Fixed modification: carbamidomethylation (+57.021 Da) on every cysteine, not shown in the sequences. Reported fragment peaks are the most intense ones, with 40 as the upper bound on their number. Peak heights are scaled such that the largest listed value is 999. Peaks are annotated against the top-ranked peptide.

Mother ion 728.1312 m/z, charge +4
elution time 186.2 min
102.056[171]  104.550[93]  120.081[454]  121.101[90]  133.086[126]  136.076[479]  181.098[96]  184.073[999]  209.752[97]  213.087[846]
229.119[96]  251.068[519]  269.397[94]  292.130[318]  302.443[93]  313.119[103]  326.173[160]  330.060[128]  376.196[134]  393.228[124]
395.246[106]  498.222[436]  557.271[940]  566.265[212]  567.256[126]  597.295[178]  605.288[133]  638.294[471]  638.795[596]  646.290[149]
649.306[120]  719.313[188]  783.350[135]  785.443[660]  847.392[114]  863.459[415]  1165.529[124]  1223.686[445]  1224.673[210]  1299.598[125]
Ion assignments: b2 (213.087); y7 (785.443); Y immonium (136.076); y11 (1223.686); b5 (498.222); b6 (597.295); E immonium (102.056); int(PDI) (326.173); b8 (783.350); y7^2 (393.228); b12-H2O (1165.529)
Best hit: (+26)-EGVDAVEGVEATIYQVPDILPAEVLEK
Confidence: 40%
Precursor neutral mass: 2908.496 Da

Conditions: The sample derives from Chlorella vulgaris. Pellets bead-homogenised in TRIS/NaCl/TCEP buffer with CHAPS rinse; acetone precipitation, TCEP reduction, iodoacetamide alkylation, trypsin digestion, C18 stage-tip desalting; nano-LC reversed-phase C18 245 min gradient on Q Exactive, DDA Top10 HCD, label-free. The sample: material: whole cells; treatment: spark discharge; extract: pellet; time: directly processed. Cleavage enzyme: trypsin. Recorded with HCD fragmentation (instrument: Q Exactive).